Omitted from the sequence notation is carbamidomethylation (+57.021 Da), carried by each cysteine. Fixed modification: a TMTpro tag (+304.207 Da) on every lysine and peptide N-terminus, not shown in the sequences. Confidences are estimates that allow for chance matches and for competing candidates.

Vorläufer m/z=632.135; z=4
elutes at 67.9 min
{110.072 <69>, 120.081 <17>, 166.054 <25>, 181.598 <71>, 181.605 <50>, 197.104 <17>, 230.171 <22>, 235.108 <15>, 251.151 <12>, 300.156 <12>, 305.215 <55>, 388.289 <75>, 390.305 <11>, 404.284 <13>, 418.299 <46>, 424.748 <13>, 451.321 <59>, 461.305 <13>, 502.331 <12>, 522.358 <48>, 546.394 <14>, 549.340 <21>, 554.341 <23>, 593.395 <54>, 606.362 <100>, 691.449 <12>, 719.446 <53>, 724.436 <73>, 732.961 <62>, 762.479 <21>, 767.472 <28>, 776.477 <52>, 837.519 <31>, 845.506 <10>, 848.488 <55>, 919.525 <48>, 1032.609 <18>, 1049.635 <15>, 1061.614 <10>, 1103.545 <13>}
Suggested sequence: LMGLEALKSHIMAAK
Probability: 99%
Alternative assignments: -
Theoretical neutral mass: 2524.5055 Da
Bond coverage: 14 of 14
From protein: T-complex protein 1 subunit epsilon (Cct5, P80316)
Residues: 28-42
Fragment annotation:
{110.072 <69> <H immonium>, 120.081 <17> <unknown>, 166.054 <25> <unknown>, 181.598 <71> <unknown>, 181.605 <50> <unknown>, 197.104 <17> <unknown>, 230.171 <22> <unknown>, 235.108 <15> <unknown>, 251.151 <12> <internal HI>, 300.156 <12> <internal GLE>, 305.215 <55> <tag ion>, 388.289 <75> <unknown>, 390.305 <11> <a1+>, 404.284 <13> <unknown>, 418.299 <46> <b1+>, 424.748 <13> <unknown>, 451.321 <59> <y1+>, 461.305 <13> <unknown>, 502.331 <12> <unknown>, 522.358 <48> <y2+>, 546.394 <14> <internal LK>, 549.340 <21> <b2+>, 554.341 <23> <unknown>, 593.395 <54> <y3+>, 606.362 <100> <b3+>, 691.449 <12> <a4+>, 719.446 <53> <b4+>, 724.436 <73> <y4+>, 732.961 <62> <b8++>, 762.479 <21> <unknown>, 767.472 <28> <b9-H2O++>, 776.477 <52> <b9++>, 837.519 <31> <y5+>, 845.506 <10> <unknown>, 848.488 <55> <b5+>, 919.525 <48> <b6+>, 1032.609 <18> <b7+>, 1049.635 <15> <unknown>, 1061.614 <10> <y7+>, 1103.545 <13> <unknown>}

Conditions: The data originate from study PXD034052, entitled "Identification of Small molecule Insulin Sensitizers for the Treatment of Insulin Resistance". The sample was prepared from Mus musculus. Sample conditions: multiplex: pooled TMTpro-16plex channels of mixed experimental conditions. Digestion of the proteins employed trypsin. Fragment spectra were generated by HCD and measured on Orbitrap Eclipse.